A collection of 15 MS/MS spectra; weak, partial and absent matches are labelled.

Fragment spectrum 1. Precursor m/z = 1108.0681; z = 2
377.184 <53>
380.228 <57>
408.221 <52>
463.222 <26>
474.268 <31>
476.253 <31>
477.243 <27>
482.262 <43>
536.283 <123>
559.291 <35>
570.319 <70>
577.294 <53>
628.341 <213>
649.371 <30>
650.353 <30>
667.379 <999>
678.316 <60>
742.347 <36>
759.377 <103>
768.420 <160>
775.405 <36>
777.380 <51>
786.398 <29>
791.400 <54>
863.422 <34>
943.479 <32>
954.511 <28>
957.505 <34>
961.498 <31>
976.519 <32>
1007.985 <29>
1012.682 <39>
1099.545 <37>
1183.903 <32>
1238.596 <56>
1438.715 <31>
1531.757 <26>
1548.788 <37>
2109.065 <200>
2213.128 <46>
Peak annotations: 570.319 is y5, 667.379 is y6 +P, 768.420 is y7 +T, 954.511 is y8 +W, 377.184 is b3 +FTQ, 476.253 is b4 +V, 577.294 is b5 +T, 775.405 is b7 +PT, 1548.788 is b14, 650.353 is y6-17, 559.291 is b5-18, 957.505 is b9-18, 1531.757 is b14-17, 1099.545 is precursor-17(2+), 536.283 is int(PPNVQ)
Interpretation: FTQVTPTSLSAQWTPPNVQL (90%)

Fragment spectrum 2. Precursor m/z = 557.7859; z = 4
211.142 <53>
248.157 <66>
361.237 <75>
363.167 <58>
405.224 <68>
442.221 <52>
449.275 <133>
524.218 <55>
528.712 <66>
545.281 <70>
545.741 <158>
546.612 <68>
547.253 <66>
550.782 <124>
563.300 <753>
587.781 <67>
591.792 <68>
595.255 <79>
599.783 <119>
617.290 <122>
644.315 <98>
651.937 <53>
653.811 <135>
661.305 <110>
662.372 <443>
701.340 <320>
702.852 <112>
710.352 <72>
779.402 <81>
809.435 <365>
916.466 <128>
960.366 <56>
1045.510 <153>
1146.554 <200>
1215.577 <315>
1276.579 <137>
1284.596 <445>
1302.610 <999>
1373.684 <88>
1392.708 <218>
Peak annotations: 248.157 is y2 +TK, 563.300 is y5 +DSL, 662.372 is y6 +V, 809.435 is y7 +F, 405.224 is y7(2+), 442.221 is b4, 779.402 is b7 +HSL, 916.466 is b8 +H, 1045.510 is b9 +E, 1146.554 is b10 +T, 617.290 is b11(2+) +S, 710.352 is b13(2+) +SV, 1215.577 is b11-18, 1302.610 is b12-18, 701.340 is b13-18(2+)
Interpretation: [+27.9949]-LVSNHSLHETSSVFVDSLTK (50%); else LVS[+27.9949]NHSLHETSSVFVDSLTK (20%); else LVSNHS[+27.9949]LHETSSVFVDSLTK (20%)

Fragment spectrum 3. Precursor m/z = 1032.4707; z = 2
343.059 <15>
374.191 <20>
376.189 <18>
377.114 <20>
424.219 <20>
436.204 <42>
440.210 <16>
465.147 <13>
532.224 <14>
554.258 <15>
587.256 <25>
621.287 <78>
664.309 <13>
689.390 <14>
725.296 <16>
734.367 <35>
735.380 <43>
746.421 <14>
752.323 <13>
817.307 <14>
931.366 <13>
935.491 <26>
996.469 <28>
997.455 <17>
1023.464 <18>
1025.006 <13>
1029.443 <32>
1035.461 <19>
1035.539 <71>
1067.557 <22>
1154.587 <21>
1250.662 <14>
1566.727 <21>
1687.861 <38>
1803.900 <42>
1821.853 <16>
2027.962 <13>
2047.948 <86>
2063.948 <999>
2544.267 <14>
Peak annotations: 424.219 is y3 +NYK, 996.469 is y8, 465.147 is b3 +C[+119.0041]LE, 725.296 is b5 +LF, 1023.464 is precursor-18(2+)
Interpretation: C[+119.0041]LELFTELAEDKENYK (40%)

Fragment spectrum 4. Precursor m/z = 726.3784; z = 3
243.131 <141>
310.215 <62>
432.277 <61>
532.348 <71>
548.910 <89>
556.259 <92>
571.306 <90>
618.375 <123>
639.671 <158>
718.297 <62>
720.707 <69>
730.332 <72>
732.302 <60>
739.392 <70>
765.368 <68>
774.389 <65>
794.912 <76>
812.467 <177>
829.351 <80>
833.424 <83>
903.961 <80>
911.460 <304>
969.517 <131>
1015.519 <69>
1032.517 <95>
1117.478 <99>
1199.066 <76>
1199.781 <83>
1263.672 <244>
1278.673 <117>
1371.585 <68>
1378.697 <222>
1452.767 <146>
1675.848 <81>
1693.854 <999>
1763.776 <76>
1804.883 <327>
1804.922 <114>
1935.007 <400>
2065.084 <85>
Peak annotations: 432.277 is y4, 618.375 is y6 +SV, 812.467 is y8 +GH, 1263.672 is y12, 1378.697 is y13 +D, 739.392 is y14(2+) +V, 1693.854 is y16 +SQ[+0.9840], 911.460 is y17(2+) +Q, 1935.007 is y18 +I, 1032.517 is y19(2+) +E, 243.131 is b2 +LE, 571.306 is b5 +IQS, 794.912 is y15-18(2+), 1675.848 is y16-18, 1804.883 is y17-17, 720.707 is precursor-17(3+)
Interpretation: LEIQSQ[+0.9840]VDSQHVGHSVLTAK (95%)

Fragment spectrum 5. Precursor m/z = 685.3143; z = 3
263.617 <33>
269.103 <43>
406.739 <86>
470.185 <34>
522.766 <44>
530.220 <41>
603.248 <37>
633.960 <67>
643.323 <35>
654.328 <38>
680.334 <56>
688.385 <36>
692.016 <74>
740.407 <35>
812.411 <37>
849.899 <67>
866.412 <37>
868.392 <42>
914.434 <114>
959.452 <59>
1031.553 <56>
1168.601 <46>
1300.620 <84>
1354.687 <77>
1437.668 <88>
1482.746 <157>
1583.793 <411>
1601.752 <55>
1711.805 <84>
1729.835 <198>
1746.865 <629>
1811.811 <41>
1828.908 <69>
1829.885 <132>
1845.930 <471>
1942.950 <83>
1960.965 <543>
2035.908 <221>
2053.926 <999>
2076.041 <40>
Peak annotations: 406.739 is y7(2+), 1300.620 is y11, 1437.668 is y12 +H, 849.899 is y14(2+) +NF, 914.434 is y15(2+) +E, 470.185 is b4, 2053.926 is precursor
Interpretation: [+26.0157]-EAENFHEEDDVDVRPAR (35%)

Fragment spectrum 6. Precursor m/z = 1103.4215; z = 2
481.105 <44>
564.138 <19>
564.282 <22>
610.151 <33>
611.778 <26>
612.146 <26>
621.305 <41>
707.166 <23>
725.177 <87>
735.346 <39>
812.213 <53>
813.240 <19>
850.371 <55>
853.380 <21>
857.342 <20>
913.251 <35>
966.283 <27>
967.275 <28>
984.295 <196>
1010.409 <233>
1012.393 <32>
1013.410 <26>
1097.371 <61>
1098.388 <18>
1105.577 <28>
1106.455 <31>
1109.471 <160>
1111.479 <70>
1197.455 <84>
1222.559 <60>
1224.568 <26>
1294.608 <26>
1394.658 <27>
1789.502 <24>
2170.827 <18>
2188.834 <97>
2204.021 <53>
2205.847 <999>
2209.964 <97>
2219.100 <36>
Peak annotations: 564.282 is y5, 621.305 is y6 +G, 735.346 is y7 +N, 850.371 is y8 +D, 1010.409 is y9 +C[+57.0215], 1109.471 is y10 +V, 1222.559 is y11 +L, 611.778 is y11(2+), 1394.658 is y13 +TA, 481.105 is b3 +C[+119.0041]EE, 610.151 is b4 +E, 725.177 is b5 +D, 812.213 is b6 +S, 913.251 is b7 +T, 984.295 is b8 +A, 1097.371 is b9 +L, 707.166 is b5-18, 966.283 is b8-18, 2205.847 is precursor
Interpretation: C[+119.0041]EEEDSTALVC[+57.0215]DNGSGLC[+57.0215]K (85%)

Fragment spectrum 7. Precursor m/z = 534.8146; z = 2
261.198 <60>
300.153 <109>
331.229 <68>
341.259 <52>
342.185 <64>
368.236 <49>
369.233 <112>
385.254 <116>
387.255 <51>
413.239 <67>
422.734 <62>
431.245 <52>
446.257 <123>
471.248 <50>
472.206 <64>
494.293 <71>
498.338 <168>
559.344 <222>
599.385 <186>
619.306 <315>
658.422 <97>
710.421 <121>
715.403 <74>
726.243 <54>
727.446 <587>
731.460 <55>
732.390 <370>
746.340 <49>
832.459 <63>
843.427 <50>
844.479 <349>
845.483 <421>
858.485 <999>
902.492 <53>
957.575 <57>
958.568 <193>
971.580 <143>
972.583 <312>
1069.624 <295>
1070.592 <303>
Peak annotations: 385.254 is y3 +PLR, 498.338 is y4 +L, 599.385 is y5 +T, 727.446 is y6 +Q, 858.485 is y7 +M, 971.580 is y8 +L, 342.185 is b3 +PLM, 368.236 is y3-17, 710.421 is y6-17
Interpretation: PLMQTLPLR (99%)

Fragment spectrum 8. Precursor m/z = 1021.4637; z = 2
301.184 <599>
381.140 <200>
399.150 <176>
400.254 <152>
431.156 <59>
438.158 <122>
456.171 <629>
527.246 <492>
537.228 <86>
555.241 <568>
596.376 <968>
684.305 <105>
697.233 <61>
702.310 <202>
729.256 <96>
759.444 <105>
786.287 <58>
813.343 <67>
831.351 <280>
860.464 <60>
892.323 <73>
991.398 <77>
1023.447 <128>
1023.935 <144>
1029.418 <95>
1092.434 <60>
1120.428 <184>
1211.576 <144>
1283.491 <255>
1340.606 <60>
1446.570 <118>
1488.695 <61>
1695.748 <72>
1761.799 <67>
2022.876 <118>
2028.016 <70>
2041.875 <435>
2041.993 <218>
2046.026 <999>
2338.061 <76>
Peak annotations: 301.184 is y3 +PGK, 400.254 is y4 +V, 596.376 is y6 +PV, 759.444 is y7 +Y, 1211.576 is y10 +C[+57.0215]EY, 1340.606 is y11 +E, 399.150 is b4, 456.171 is b5 +G, 555.241 is b6 +V, 702.310 is b7 +F, 831.351 is b8 +E, 991.398 is b9 +C[+57.0215], 1120.428 is b10 +E, 1283.491 is b11 +Y, 1446.570 is b12 +Y, 381.140 is b4-18, 438.158 is b5-18, 537.228 is b6-18, 684.305 is b7-18, 813.343 is b8-18, 527.246 is a6, 1092.434 is a10
Interpretation: [+26.0157]-EAGDGVFEC[+57.0215]EYYPVVPGK (90%)

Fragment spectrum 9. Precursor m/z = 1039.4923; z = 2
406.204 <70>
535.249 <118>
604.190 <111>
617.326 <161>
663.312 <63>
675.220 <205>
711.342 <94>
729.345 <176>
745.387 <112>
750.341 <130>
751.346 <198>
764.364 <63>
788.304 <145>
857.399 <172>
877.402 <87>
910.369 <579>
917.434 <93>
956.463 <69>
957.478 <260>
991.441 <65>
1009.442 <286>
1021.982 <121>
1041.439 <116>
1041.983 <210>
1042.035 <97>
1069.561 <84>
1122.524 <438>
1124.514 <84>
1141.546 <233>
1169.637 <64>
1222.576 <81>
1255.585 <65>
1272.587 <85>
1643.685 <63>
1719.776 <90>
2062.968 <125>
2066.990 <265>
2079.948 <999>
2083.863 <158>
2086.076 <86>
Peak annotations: 406.204 is y4, 535.249 is y5 +E, 663.312 is y6 +Q, 750.341 is y7 +S, 910.369 is y8 +C[+57.0215], 1009.442 is y9 +V, 1122.524 is y10 +L, 729.345 is b7, 857.399 is b8 +Q, 956.463 is b9 +V, 1069.561 is b10 +L, 991.441 is y9-18, 1719.776 is y16-17, 711.342 is b7-18
Interpretation: DILSN[+0.9840]GQQVLVC[+57.0215]SQEGSSR (85%); else DILSNGQ[+0.9840]QVLVC[+57.0215]SQEGSSR (10%)

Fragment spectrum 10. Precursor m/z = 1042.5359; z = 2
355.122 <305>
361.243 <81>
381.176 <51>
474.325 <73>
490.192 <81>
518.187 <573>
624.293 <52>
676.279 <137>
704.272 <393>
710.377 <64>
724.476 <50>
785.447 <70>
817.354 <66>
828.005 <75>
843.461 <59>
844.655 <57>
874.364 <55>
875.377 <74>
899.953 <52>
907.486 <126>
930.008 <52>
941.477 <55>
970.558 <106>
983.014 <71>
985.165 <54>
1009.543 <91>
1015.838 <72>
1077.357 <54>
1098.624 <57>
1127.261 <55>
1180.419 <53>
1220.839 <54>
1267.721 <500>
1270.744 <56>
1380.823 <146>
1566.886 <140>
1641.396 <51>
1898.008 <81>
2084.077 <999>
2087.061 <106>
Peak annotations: 361.243 is y3 +TLK, 474.325 is y4 +L, 724.476 is y6 +HL, 1267.721 is y11, 1380.823 is y12 +L, 1566.886 is y13 +W, 930.008 is y15(2+) +EY, 355.122 is b4, 518.187 is b5 +Y, 704.272 is b6 +W, 817.354 is b7 +L, 874.364 is b8 +G, 1898.008 is y16-18, 490.192 is a5, 676.279 is a6, 2084.077 is precursor
Interpretation: AD[-18.0106]GEYWLGLQNMHLLTLK (60%); else ADGE[-18.0106]YWLGLQNMHLLTLK (25%)

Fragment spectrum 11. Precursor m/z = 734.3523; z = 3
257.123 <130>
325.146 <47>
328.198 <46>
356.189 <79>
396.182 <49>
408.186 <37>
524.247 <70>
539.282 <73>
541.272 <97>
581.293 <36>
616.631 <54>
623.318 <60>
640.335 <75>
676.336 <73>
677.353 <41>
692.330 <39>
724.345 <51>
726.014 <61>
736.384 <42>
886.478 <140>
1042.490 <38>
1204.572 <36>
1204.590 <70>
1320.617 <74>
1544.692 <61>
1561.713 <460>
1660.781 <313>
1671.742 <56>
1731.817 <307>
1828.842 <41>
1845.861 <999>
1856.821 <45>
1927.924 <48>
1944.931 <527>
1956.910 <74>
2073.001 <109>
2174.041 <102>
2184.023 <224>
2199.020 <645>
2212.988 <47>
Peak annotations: 539.282 is y5, 676.336 is y6 +H, 886.478 is y8 +PL, 1204.572 is y11 +GC[+57.0215]T, 724.345 is y13(2+) +QN[+0.9840], 1561.713 is y14 +N, 1660.781 is y15 +V, 1731.817 is y16 +A, 1845.861 is y17 +N, 1944.931 is y18 +V, 2073.001 is y19 +Q, 257.123 is b3 +GAQ, 356.189 is b4 +V, 541.272 is b6 +NA, 640.335 is b7 +V, 1544.692 is y14-17, 1828.842 is y17-17, 1927.924 is y18-17, 524.247 is b6-17, 623.318 is b7-17, 736.384 is b8-18, 328.198 is a4
Interpretation: GAQVNAVNQN[+0.9840]GC[+57.0215]TPLHYAASK (80%); else GAQVNAVNQ[+0.9840]NGC[+57.0215]TPLHYAASK (10%); else GAQVNAVN[+0.9840]QNGC[+57.0215]TPLHYAASK (5%)

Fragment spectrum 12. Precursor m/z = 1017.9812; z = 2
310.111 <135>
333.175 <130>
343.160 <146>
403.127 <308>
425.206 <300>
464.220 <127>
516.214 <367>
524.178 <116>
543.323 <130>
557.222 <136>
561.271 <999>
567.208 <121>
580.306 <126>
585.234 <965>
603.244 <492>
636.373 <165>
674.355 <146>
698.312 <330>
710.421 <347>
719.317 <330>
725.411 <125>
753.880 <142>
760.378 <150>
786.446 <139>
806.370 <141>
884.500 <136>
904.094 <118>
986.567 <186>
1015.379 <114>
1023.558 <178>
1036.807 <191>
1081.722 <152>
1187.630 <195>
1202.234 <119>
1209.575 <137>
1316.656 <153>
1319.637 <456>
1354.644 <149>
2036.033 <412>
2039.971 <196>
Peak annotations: 333.175 is y3 +GEK, 464.220 is y4 +M, 561.271 is y5 +P, 674.355 is y6 +I, 1319.637 is y12, 760.378 is y14(2+) +SL, 403.127 is b3 +[+26.0157]-TDC[+57.0215], 516.214 is b4 +L, 603.244 is b5 +S, 585.234 is b5-18, 698.312 is b6-18
Interpretation: [+26.0157]-TDC[+57.0215]LSLPSFENAIPMGEK (40%)

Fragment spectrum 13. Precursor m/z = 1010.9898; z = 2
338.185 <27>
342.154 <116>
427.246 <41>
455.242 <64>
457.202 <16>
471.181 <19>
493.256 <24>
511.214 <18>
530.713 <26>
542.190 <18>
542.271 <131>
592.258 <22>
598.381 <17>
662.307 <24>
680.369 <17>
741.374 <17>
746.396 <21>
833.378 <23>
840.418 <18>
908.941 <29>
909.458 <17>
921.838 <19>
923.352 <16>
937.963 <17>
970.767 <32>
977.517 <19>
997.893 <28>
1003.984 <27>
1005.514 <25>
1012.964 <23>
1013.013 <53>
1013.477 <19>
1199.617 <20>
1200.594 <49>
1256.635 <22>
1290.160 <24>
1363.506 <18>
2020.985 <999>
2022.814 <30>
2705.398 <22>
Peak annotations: 746.396 is y6, 840.418 is y15(2+), 908.941 is y16(2+) +H, 342.154 is b3 +FGH, 455.242 is b4 +L, 542.271 is b5 +S, 427.246 is a4, 2020.985 is precursor
Interpretation: FGHLSPTGTTEFWLGNEK (75%)

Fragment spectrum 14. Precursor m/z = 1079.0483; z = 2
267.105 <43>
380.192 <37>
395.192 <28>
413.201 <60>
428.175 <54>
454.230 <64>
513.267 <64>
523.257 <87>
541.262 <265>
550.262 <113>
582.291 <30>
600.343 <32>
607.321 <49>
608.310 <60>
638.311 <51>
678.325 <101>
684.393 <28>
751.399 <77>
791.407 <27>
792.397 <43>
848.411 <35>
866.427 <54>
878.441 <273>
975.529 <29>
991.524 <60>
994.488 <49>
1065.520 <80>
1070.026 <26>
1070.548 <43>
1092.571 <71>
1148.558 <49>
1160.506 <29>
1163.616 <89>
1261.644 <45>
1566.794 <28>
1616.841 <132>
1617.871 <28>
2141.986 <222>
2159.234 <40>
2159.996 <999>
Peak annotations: 550.262 is y5, 678.325 is y6 +Q, 791.407 is y7 +L, 878.441 is y8 +S, 991.524 is y9 +I, 1092.571 is y10 +T, 1163.616 is y11 +A, 1616.841 is y15, 413.201 is b4, 541.262 is b5 +Q, 638.311 is b6 +P, 751.399 is b7 +L, 866.427 is b8 +D, 994.488 is b9 +Q, 1065.520 is b10 +A, 395.192 is b4-18, 523.257 is b5-18, 848.411 is b8-18, 1148.558 is b11-18, 1261.644 is b12-18, 513.267 is a5, 454.230 is int(DQPL)
Interpretation: [+26.0157]-LGTDQPLDQATISLQMGTNK (85%)

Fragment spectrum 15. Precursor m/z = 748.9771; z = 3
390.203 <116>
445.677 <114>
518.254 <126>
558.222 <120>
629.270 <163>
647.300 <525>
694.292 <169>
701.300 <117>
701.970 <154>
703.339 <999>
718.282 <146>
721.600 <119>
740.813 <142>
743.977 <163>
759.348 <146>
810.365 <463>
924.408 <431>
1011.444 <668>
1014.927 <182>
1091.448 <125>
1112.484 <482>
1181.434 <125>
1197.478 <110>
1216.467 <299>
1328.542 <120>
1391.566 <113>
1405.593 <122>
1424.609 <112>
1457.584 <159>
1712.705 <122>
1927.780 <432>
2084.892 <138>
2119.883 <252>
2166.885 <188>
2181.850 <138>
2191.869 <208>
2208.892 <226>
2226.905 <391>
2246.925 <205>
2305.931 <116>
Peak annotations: none
Interpretation: unknown

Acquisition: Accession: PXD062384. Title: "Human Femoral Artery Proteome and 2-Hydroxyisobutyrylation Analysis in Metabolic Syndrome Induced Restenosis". organism=Homo sapiens. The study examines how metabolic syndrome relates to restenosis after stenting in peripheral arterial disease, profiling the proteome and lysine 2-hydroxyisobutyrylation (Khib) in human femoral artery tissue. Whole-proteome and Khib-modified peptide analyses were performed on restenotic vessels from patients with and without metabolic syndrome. The protein sample was treated with trypsin for digestion. Data were collected on timsTOF Pro. Multiply charged fragments may be listed at their singly charged m/z, since the data were charge-deconvoluted.